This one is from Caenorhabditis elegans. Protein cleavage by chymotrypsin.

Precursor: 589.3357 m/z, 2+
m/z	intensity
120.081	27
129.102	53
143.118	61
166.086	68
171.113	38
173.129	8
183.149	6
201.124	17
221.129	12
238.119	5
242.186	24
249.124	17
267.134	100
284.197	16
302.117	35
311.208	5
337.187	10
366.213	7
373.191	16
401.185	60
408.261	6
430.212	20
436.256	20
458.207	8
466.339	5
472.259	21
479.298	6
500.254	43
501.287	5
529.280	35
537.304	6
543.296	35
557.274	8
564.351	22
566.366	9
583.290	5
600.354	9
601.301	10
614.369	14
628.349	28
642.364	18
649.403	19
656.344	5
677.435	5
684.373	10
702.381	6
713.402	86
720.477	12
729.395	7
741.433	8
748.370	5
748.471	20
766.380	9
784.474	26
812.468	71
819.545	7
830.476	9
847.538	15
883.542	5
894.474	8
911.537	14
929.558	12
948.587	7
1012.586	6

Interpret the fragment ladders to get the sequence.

A neutral mass of 1176.657 Da follows from the precursor at m/z 589.3357 with charge 2+.

y series | from C-terminus | start H2O + H+ (19.018):
y1 166.086: +147.068 = F
y2 267.134: +101.048 = T
y 766.380: +499.246 = an open gap
y 894.474: +128.094 = K
From the last y ion to the intact peptide (MH+): 283.19 = an open gap

b series from the N-terminal end, starting value H+ (1.007):
b2 171.113: +170.106 = a gap that may be A + V, or G + L/I (this step gives no order)
b3 284.197: +113.084 = L/I
b 566.366: +282.169 = an open gap
b 713.402: +147.036 = M(+15.99)
b 812.468: +99.066 = V
b 911.537: +99.069 = V
b 1012.586: +101.049 = T
Difference between MH+ less water and the last b ion: 147.07 = F

Between the cleavages of b 566.366 and y 766.380, by the precursor mass: 154.07 = a gap that may be G + P (this step gives no order)

Result: <170.106>LK<154.07>M[+15.9949]VVTF, incomplete where a mass is shown. Read L as L or I.

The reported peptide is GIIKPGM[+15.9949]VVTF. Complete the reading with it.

Gap 170.106 -> GI (170.106)
Gap 154.07 -> PG (154.074)
Its calculated mass is 1176.658 Da, and the precursor gives 1176.657.

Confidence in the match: confident
Peak annotations: 267.134 y2; 713.402 b7; 812.468 b8; 166.086 y1; 143.118 a2; 401.185 PGM[+15.9949]V internal; 500.254 PGM[+15.9949]VV internal; 171.113 b2; 302.117 PGM[+15.9949] internal; 120.081 immonium F; 784.474 a8; 242.186 IK internal; 430.212 KPGM[+15.9949] internal; 748.471 b8-CH4SO; 649.403 b7-CH4SO; 249.124 y2-H2O; 201.124 VT internal; 284.197 b3; 847.538 b9-CH4SO; 911.537 b9; 601.301 PGM[+15.9949]VVT internal; 830.476 y8-CH4SO; 566.366 b6; 766.380 y7; 173.129 VT-CO internal; 894.474 y8; 948.587 b10-CH4SO; 702.381 y7-CH4SO; 1012.586 b10; 748.370 y7-H2O; 883.542 a9